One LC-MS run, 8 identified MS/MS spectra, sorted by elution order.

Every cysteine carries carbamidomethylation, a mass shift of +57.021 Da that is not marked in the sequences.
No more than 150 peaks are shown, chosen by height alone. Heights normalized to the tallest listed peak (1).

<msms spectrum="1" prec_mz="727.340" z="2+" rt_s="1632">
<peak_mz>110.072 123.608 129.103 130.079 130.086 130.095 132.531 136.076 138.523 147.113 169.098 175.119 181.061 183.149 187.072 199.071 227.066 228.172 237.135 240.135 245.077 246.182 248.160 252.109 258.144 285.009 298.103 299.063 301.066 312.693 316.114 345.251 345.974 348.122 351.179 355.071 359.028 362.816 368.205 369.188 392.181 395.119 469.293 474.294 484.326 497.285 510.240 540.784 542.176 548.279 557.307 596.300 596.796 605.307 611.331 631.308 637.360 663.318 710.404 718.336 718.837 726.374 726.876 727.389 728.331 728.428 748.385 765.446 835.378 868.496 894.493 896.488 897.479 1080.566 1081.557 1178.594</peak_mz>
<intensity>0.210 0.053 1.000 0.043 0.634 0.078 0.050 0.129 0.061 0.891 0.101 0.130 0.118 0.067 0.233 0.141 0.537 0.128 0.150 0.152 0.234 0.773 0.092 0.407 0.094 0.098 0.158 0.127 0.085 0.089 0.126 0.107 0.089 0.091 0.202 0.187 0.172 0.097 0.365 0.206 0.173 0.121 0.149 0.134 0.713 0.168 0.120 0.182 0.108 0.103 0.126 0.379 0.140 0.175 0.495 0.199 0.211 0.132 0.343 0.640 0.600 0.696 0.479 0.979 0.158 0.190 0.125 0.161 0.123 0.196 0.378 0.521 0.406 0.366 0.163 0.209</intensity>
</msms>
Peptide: EDEGEEKYEVVK
Posterior probability: 99%
Modified residues: none
Elemental formula: C62H96N14O26
Calculated mass: 1452.6620 Da
Source protein: Zinc finger protein 771 (ZNF771, Q7L3S4)
Measured neutral mass: 1452.665 Da
Peak assignments: 147.113 y1; 246.182 y2; 345.251 y3; 474.294 y4; 637.360 y5; 765.446 y6; 894.493 y7; 1080.566 y9; 540.784 y9(2+); 605.307 y10(2+); 245.077 b2; 129.103 y1-18; 130.086 y1-17; 228.172 y2-18; 596.300 y10-18(2+); 227.066 b2-18; 542.176 b5-18; 718.336 p-18(2+); 298.103 int. EGE-18; 316.114 int. EGE; 392.181 int. YEV; 136.076 immonium Y; 596.796 y10-18(2+) isotope; 718.837 p-18(2+) isotope

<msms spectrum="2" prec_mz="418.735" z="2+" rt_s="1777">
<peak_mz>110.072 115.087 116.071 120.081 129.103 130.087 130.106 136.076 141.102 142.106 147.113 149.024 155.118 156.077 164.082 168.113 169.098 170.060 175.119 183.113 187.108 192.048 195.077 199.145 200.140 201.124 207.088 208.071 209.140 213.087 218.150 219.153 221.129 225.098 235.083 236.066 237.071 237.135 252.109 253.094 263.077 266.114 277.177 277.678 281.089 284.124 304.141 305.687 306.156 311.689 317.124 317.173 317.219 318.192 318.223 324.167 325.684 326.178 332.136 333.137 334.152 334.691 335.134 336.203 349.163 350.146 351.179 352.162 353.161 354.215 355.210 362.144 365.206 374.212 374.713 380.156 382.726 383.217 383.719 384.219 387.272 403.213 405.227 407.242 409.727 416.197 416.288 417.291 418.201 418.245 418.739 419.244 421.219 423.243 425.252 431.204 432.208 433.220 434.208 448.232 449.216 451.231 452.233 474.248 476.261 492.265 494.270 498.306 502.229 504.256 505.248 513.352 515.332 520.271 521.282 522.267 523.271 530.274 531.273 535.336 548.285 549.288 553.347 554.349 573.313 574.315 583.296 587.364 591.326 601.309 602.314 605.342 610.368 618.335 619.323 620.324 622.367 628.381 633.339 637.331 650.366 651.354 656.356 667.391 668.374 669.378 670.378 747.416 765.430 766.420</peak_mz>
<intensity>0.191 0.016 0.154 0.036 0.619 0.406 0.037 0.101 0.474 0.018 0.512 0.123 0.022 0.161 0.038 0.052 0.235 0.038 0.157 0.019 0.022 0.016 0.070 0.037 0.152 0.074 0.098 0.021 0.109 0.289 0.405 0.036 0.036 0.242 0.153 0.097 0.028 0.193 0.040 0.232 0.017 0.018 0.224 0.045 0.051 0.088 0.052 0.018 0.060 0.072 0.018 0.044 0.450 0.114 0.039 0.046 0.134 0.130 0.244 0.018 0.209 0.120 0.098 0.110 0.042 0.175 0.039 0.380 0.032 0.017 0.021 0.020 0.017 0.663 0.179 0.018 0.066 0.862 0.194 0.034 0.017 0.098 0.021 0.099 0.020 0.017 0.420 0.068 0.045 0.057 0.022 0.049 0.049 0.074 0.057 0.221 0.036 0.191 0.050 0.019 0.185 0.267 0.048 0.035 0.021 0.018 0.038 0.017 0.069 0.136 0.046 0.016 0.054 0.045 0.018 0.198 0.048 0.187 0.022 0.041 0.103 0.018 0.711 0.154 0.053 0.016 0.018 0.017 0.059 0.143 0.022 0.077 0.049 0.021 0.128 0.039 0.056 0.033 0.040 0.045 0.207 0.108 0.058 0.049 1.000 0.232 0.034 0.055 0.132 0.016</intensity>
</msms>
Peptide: APN[+0.9840]HVVAK
Posterior probability: 99%
Modified residues: deamidation on N3
Elemental formula: C37H61N11O11
Calculated mass: 835.4552 Da
Source protein: Large ribosomal subunit protein eL20 (RPL18A, Q02543)
Measured neutral mass: 835.455 Da
Peak assignments: 147.113 y1; 218.150 y2; 317.219 y3; 416.288 y4; 553.347 y5; 277.177 y5(2+); 668.374 y6; 334.691 y6(2+); 765.430 y7; 383.217 y7(2+); 169.098 b2; 284.124 b3; 619.323 b6; 129.103 y1-18; 130.087 y1-17; 200.140 y2-18; 201.124 y2-17; 326.178 y6-17(2+); 266.114 b3-18; 601.309 b6-18; 141.102 a2; 591.326 a6; 409.727 p-18(2+); 418.739 p(2+); 199.145 int. VV; 209.140 int. HV-28; 213.087 int. PN[+0.9840]; 225.098 int. N[+0.9840]H-28; 237.135 int. HV; 253.094 int. N[+0.9840]H; 336.203 int. HVV; 350.146 int. PN[+0.9840]H; 352.162 int. N[+0.9840]HV; 407.242 int. HVVA; 449.216 int. PN[+0.9840]HV; 451.231 int. N[+0.9840]HVV; 548.285 int. PN[+0.9840]HVV; 110.072 immonium H; 130.106 y1-18 isotope; 142.106 a2 isotope; 219.153 y2 isotope; 277.678 y5(2+) isotope; 318.223 y3 isotope; 383.719 y7(2+) isotope; 384.219 y7(2+) 2nd isotope; 417.291 y4 isotope; 452.233 int. N[+0.9840]HVV isotope; 549.288 int. PN[+0.9840]HVV isotope; 554.349 y5 isotope; 602.314 b6-18 isotope; 620.324 b6 isotope; 669.378 y6 isotope; 670.378 y6 2nd isotope

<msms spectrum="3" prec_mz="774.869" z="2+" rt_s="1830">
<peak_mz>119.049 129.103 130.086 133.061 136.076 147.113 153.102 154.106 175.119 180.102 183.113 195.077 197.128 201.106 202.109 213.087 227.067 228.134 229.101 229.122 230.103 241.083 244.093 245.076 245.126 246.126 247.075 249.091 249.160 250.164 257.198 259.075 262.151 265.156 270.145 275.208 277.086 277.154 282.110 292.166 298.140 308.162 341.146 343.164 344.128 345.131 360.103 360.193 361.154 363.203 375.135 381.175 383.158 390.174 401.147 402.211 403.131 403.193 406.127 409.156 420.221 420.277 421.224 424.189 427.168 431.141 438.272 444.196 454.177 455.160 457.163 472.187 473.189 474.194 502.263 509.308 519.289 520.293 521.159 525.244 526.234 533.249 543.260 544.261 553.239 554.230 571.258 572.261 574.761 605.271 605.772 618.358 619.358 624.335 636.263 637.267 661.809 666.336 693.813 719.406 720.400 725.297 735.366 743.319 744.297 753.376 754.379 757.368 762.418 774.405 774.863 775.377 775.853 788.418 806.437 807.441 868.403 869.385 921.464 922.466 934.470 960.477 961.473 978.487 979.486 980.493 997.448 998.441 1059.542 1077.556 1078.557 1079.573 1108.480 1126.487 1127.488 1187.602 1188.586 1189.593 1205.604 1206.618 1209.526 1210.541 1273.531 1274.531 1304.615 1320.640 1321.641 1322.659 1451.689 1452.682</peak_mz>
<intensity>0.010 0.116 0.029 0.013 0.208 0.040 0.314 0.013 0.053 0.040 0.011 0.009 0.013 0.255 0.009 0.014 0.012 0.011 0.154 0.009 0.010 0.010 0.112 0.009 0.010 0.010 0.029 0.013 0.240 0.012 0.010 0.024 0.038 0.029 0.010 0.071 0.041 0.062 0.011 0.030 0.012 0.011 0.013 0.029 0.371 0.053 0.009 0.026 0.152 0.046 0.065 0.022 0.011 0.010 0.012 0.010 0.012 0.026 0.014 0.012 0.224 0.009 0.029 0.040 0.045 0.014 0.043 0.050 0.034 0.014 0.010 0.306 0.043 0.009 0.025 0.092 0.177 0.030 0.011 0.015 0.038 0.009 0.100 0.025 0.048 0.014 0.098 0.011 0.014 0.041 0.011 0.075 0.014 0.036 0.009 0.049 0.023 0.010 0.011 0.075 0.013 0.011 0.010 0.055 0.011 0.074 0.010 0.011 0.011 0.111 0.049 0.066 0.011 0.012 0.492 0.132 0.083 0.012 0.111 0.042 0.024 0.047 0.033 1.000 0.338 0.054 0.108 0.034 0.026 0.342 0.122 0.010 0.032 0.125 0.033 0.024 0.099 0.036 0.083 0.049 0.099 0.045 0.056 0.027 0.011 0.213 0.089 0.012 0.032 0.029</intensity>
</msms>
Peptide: PMDQVGDSTVVGTSR
Posterior probability: 99%
Modified residues: none
Elemental formula: C62H105N19O25S
Calculated mass: 1547.7250 Da
Source protein: Ribonuclease 3 (DROSHA, Q9NRR4)
Measured neutral mass: 1547.723 Da
Peak assignments: 175.119 y1; 262.151 y2; 363.203 y3; 420.221 y4; 519.289 y5; 618.358 y6; 719.406 y7; 806.437 y8; 921.464 y9; 978.487 y10; 1077.556 y11; 1205.604 y12; 1320.640 y13; 1451.689 y14; 229.101 b2; 344.128 b3; 472.187 b4; 571.258 b5; 245.126 y2-17; 402.211 y4-18; 403.193 y4-17; 502.263 y5-17; 960.477 y10-18; 1059.542 y11-18; 1187.602 y12-18; 1188.586 y12-17; 454.177 b4-18; 455.160 b4-17; 553.239 b5-18; 554.230 b5-17; 725.297 b7-18; 201.106 a2; 543.260 a5; 228.134 int. QV; 244.093 int. DQ; 247.075 int. MD; 343.164 int. DQV; 375.135 int. MDQ; 202.109 a2 isotope; 230.103 b2 isotope; 345.131 b3 isotope; 421.224 y4 isotope; 473.189 b4 isotope; 474.194 b4 2nd isotope; 520.293 y5 isotope; 544.261 a5 isotope; 572.261 b5 isotope; 619.358 y6 isotope; 807.441 y8 isotope; 922.466 y9 isotope; 961.473 y10-18 isotope; 979.486 y10 isotope; 980.493 y10 2nd isotope; 1078.557 y11 isotope; 1189.593 y12-17 isotope; 1206.618 y12 isotope; 1321.641 y13 isotope; 1452.682 y14 isotope

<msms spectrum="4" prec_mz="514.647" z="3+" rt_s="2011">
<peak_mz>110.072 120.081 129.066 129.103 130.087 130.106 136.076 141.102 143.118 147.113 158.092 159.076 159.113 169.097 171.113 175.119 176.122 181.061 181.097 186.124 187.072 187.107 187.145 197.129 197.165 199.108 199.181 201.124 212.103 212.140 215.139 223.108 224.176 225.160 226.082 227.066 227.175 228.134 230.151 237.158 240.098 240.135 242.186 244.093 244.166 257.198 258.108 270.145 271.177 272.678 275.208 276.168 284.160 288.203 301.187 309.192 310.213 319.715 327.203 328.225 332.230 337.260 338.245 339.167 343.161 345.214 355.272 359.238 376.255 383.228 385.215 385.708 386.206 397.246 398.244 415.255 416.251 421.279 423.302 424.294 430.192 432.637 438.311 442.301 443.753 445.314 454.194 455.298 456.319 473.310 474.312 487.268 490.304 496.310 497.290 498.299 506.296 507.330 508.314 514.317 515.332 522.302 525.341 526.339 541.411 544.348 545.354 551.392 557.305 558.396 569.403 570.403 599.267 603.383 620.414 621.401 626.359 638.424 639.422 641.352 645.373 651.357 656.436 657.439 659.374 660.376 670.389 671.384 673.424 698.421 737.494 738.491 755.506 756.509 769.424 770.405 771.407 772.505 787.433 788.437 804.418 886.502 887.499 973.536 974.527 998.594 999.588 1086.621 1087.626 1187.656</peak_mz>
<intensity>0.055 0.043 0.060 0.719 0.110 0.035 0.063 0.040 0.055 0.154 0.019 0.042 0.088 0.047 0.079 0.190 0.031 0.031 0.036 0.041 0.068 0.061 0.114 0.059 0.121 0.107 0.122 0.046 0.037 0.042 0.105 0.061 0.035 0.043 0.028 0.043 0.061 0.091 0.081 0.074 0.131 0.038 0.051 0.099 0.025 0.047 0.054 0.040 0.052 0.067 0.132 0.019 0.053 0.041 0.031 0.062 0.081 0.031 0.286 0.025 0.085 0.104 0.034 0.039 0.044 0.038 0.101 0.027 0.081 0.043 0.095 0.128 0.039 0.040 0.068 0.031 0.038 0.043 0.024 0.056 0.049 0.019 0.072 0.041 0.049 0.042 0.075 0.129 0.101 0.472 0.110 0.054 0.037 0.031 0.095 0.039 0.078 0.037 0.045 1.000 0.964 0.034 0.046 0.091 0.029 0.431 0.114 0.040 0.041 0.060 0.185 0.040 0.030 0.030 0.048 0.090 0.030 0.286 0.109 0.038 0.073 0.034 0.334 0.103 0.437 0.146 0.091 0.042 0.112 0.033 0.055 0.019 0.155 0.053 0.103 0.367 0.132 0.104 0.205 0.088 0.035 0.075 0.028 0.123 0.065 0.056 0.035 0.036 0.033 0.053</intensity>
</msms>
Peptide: KLITLSVQDAPTKK
Posterior probability: 99%
Modified residues: none
Elemental formula: C69H124N18O21
Calculated mass: 1540.9188 Da
Source protein: Microprocessor complex subunit DGCR8 (DGCR8, Q8WYQ5)
Measured neutral mass: 1540.919 Da
Peak assignments: 147.113 y1; 275.208 y2; 376.255 y3; 473.310 y4; 237.158 y4(2+); 544.348 y5; 272.678 y5(2+); 659.374 y6; 787.433 y7; 886.502 y8; 443.753 y8(2+); 973.536 y9; 487.268 y9(2+); 1086.621 y10; 1187.656 y11; 242.186 b2; 355.272 b3; 456.319 b4; 569.403 b5; 656.436 b6; 755.506 b7; 998.594 b9; 698.421 b13(2+); 129.103 y1-18; 130.087 y1-17; 257.198 y2-18; 455.298 y4-18; 526.339 y5-18; 769.424 y7-18; 770.405 y7-17; 385.215 y7-18(2+); 385.708 y7-17(2+); 224.176 b2-18; 225.160 b2-17; 337.260 b3-18; 338.245 b3-17; 438.311 b4-18; 551.392 b5-18; 638.424 b6-18; 319.715 b6-18(2+); 737.494 b7-18; 541.411 a5; 141.102 int. AP-28; 159.076 int. DA-28; 159.113 int. SV-28; 169.097 int. AP; 171.113 int. PT-28; 181.097 int. PT-18; 187.072 int. DA; 187.107 int. SV; 187.145 int. IT-28; 197.129 int. IT-18; 199.108 int. PT; 199.181 int. LI-28; 201.124 int. LS; 212.140 int. TK-18; 215.139 int. IT; 227.175 int. LI; 228.134 int. VQ; 230.151 int. TK; 244.093 int. QD; 270.145 int. APT; 309.192 int. PTK-18; 310.213 int. LIT-18; 327.203 int. PTK; 328.225 int. LIT; 343.161 int. VQD; 415.255 int. ITLS; 430.192 int. SVQD; 130.106 y1-18 isotope; 386.206 y7-17(2+) isotope; 474.312 y4 isotope; 545.354 y5 isotope; 570.403 b5 isotope; 639.422 b6-18 isotope; 657.439 b6 isotope; 660.376 y6 isotope; 738.491 b7-18 isotope; 756.509 b7 isotope; 771.407 y7-17 isotope; 788.437 y7 isotope; 887.499 y8 isotope; 1087.626 y10 isotope

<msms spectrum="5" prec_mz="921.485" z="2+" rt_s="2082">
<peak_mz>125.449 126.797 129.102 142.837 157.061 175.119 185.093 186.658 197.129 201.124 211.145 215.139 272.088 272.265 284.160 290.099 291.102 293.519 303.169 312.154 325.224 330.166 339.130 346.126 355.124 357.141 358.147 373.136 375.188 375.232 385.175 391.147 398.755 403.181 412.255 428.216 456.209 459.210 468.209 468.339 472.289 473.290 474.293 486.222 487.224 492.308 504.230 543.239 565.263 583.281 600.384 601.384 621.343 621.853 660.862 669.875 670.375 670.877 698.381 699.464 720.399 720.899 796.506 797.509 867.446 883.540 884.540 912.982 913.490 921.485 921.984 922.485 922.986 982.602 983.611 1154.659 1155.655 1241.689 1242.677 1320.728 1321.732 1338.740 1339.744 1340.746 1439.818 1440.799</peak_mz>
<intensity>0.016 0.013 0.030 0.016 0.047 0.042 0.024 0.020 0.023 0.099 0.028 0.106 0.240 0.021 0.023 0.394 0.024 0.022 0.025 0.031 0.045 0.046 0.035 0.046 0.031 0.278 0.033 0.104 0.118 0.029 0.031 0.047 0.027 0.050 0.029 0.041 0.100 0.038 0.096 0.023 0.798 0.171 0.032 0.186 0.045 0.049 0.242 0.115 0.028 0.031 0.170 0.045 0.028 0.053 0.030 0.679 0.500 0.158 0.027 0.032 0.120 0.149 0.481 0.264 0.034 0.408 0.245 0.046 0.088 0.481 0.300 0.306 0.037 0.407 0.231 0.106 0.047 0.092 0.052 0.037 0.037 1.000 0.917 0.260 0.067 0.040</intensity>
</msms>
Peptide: SSDLTPSGDVSPVKPLSR
Posterior probability: 99%
Modified residues: none
Elemental formula: C78H132N22O29
Calculated mass: 1840.9531 Da
Source protein: Microprocessor complex subunit DGCR8 (DGCR8, Q8WYQ5)
Measured neutral mass: 1840.955 Da
Peak assignments: 175.119 y1; 375.232 y3; 472.289 y4; 600.384 y5; 796.506 y7; 883.540 y8; 982.602 y9; 1154.659 y11; 1241.689 y12; 621.343 y12(2+); 1338.740 y13; 669.875 y13(2+); 720.399 y14(2+); 290.099 b3; 403.181 b4; 504.230 b5; 1320.728 y13-18; 660.862 y13-18(2+); 157.061 b2-18; 272.088 b3-18; 385.175 b4-18; 486.222 b5-18; 583.281 b6-18; 375.188 a4; 912.982 p-17(2+); 921.485 p(2+); 185.093 int. PS; 197.129 int. PV; 201.124 int. LS; 211.145 int. PL; 215.139 int. LT; 284.160 int. VSP; 312.154 int. DLT-18; 325.224 int. PVK; 330.166 int. DLT; 357.141 int. PSGD; 412.255 int. SPVK; 456.209 int. PSGDV; 543.239 int. PSGDVS; 291.102 b3 isotope; 358.147 int. PSGD isotope; 473.290 y4 isotope; 474.293 y4 2nd isotope; 487.224 b5-18 isotope; 601.384 y5 isotope; 670.375 y13(2+) isotope; 670.877 y13(2+) 2nd isotope; 720.899 y14(2+) isotope; 797.509 y7 isotope; 884.540 y8 isotope; 913.490 p-17(2+) isotope; 921.984 p(2+) isotope; 922.485 p(2+) 2nd isotope; 922.986 p(2+) 3rd isotope; 983.611 y9 isotope; 1155.655 y11 isotope; 1321.732 y13-18 isotope; 1339.744 y13 isotope; 1340.746 y13 2nd isotope

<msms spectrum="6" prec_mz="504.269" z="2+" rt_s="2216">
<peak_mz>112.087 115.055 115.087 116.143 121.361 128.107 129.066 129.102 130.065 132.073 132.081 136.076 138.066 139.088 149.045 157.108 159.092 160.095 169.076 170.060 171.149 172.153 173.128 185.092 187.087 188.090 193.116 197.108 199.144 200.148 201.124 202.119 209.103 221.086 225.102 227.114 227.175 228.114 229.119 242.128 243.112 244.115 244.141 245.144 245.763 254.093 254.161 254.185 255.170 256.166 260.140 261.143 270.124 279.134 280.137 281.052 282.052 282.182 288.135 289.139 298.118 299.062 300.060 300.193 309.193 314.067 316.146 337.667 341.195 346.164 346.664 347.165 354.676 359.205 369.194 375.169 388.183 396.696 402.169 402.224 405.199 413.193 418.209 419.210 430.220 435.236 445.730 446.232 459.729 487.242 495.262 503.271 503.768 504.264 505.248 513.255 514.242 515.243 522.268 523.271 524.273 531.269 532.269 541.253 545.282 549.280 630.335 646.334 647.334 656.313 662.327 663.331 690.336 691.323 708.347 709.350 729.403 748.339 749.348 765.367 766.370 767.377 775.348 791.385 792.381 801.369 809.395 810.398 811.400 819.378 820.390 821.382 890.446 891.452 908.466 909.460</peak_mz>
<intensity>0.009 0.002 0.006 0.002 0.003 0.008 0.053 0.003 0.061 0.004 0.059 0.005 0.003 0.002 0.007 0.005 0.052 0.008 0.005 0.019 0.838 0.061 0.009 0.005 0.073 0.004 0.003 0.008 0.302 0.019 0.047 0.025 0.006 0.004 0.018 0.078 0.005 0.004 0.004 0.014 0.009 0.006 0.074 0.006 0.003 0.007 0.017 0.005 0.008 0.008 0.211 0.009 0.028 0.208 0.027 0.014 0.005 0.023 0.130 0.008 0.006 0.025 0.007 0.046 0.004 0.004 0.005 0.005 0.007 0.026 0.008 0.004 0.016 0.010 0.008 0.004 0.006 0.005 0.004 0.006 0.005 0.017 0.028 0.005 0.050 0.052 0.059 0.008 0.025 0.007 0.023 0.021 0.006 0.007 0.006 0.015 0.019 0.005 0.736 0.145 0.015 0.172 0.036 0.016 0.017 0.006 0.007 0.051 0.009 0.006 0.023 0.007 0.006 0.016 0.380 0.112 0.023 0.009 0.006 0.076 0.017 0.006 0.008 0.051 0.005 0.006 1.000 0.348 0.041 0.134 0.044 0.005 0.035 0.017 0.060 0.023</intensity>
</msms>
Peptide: VVTWSRPY
Posterior probability: 99%
Modified residues: none
Elemental formula: C48H70N12O12
Calculated mass: 1006.5236 Da
Source protein: Microprocessor complex subunit DGCR8 (DGCR8, Q8WYQ5)
Measured neutral mass: 1006.523 Da
Peak assignments: 279.134 y2; 435.236 y3; 522.268 y4; 708.347 y5; 354.676 y5(2+); 809.395 y6; 405.199 y6(2+); 908.466 y7; 199.144 b2; 300.193 b3; 729.403 b6; 418.209 y3-17; 690.336 y5-18; 691.323 y5-17; 346.164 y5-17(2+); 791.385 y6-18; 890.446 y7-18; 445.730 y7-18(2+); 282.182 b3-18; 171.149 a2; 495.262 p-18(2+); 173.128 int. VT-28; 201.124 int. VT; 244.141 int. SR; 254.161 int. RP; 260.140 int. TW-28; 270.124 int. TW-18; 288.135 int. TW; 341.195 int. SRP; 375.169 int. TWS; 430.220 int. WSR; 531.269 int. TWSR; 112.087 immonium R-17; 136.076 immonium Y; 159.092 immonium W; 160.095 immonium W isotope; 172.153 a2 isotope; 200.148 b2 isotope; 245.144 int. SR isotope; 261.143 int. TW-28 isotope; 280.137 y2 isotope; 289.139 int. TW isotope; 346.664 y5-17(2+) isotope; 347.165 y5-17(2+) 2nd isotope; 419.210 y3-17 isotope; 446.232 y7-18(2+) isotope; 523.271 y4 isotope; 524.273 y4 2nd isotope; 532.269 int. TWSR isotope; 709.350 y5 isotope; 810.398 y6 isotope; 811.400 y6 2nd isotope; 891.452 y7-18 isotope

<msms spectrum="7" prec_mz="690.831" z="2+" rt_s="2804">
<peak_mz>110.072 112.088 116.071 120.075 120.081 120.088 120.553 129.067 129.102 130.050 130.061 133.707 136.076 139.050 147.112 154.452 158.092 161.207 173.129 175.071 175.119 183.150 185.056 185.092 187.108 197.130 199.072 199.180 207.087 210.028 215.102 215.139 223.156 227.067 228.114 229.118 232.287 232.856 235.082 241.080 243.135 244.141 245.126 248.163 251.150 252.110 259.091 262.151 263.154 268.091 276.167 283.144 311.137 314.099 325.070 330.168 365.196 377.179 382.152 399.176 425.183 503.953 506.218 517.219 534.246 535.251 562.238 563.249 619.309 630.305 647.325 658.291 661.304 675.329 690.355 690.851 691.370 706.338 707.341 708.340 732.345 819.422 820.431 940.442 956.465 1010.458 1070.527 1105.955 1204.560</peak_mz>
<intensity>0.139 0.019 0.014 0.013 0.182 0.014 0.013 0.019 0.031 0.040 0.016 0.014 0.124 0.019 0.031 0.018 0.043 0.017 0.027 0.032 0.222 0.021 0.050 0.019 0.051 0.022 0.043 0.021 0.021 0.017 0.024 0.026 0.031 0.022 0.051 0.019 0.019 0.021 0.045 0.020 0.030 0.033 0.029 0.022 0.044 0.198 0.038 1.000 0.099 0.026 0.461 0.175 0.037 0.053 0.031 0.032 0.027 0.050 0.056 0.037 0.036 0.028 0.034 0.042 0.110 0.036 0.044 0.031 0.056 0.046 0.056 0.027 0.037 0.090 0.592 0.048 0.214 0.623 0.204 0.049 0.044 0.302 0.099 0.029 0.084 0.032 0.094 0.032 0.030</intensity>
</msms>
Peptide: YFNHISIEDSR
Posterior probability: 99%
Modified residues: none
Elemental formula: C61H89N17O20
Calculated mass: 1379.6470 Da
Source protein: Microprocessor complex subunit DGCR8 (DGCR8, Q8WYQ5)
Measured neutral mass: 1379.647 Da
Peak assignments: 175.119 y1; 262.151 y2; 377.179 y3; 506.218 y4; 619.309 y5; 706.338 y6; 819.422 y7; 1070.527 y9; 311.137 b2; 425.183 b3; 562.238 b4; 675.329 b5; 158.092 y1-17; 244.141 y2-18; 245.126 y2-17; 658.291 b5-17; 283.144 a2; 534.246 a4; 215.139 int. IE-28; 223.156 int. HI-28; 243.135 int. IE; 251.150 int. HI; 252.110 int. NH; 330.168 int. SIE; 365.196 int. NHI; 399.176 int. FNH; 110.072 immonium H; 112.088 immonium R-17; 120.081 immonium F; 136.076 immonium Y; 263.154 y2 isotope; 535.251 a4 isotope; 707.341 y6 isotope; 708.340 y6 2nd isotope; 820.431 y7 isotope

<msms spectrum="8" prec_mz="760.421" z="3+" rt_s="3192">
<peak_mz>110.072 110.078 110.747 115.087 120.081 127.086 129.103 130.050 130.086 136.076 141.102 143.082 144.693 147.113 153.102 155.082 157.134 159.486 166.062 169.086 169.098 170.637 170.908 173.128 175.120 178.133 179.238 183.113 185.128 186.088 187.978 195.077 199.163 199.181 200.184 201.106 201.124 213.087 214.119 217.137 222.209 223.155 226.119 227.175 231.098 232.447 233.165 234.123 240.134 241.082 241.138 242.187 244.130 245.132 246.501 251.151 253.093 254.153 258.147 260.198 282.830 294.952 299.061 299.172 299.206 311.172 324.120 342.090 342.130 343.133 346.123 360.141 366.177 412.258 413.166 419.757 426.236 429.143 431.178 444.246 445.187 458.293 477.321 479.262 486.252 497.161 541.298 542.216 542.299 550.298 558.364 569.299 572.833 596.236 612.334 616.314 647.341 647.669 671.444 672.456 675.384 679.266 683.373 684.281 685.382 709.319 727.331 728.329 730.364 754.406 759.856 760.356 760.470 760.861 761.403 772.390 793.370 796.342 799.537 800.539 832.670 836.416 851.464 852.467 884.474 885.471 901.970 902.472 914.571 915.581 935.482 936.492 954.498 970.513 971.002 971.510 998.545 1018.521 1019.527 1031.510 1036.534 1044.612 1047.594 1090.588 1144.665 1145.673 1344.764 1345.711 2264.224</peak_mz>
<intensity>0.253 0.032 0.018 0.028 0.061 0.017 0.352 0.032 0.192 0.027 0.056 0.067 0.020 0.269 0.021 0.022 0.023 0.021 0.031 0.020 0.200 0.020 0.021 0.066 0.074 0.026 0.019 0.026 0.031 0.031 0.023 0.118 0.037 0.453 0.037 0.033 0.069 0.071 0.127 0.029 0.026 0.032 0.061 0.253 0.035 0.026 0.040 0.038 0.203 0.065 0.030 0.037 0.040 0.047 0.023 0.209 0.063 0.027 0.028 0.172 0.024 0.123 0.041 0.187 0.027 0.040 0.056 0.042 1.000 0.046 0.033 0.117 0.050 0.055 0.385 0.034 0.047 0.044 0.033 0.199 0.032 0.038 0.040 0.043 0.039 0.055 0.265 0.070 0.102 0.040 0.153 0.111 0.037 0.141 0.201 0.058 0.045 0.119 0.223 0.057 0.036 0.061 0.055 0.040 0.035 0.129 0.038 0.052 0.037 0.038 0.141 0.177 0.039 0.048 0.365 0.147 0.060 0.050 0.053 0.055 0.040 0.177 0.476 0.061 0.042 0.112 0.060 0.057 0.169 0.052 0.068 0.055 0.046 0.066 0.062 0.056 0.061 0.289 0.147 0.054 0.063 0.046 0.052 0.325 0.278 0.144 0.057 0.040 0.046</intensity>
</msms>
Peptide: LILHDDEVTVTEDKINALIK
Posterior probability: 99%
Modified residues: none
Elemental formula: C101H171N25O34
Calculated mass: 2278.2420 Da
Source protein: Large ribosomal subunit protein P1 (RPLP1, P05386)
Measured neutral mass: 2278.241 Da
Peak assignments: 147.113 y1; 260.198 y2; 558.364 y5; 671.444 y6; 799.537 y7; 914.571 y8; 1144.665 y10; 572.833 y10(2+); 1344.764 y12; 901.970 y16(2+); 970.513 y17(2+); 647.341 y17(3+); 227.175 b2; 477.321 b4; 836.416 b7; 935.482 b8; 1036.534 b9; 129.103 y1-18; 130.086 y1-17; 242.187 y2-18; 1018.521 b9-18; 199.181 a2; 754.406 p-18(3+); 299.172 int. INA; 346.123 int. TED; 366.177 int. LHD; 412.258 int. INAL; 479.262 int. ILHD; 497.161 int. HDDE; 110.072 immonium H; 200.184 a2 isotope; 902.472 y16(2+) isotope; 915.581 y8 isotope; 936.492 b8 isotope; 1019.527 b9-18 isotope; 1145.673 y10 isotope

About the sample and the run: Origin (species): Homo sapiens. Fragmentation | HCD.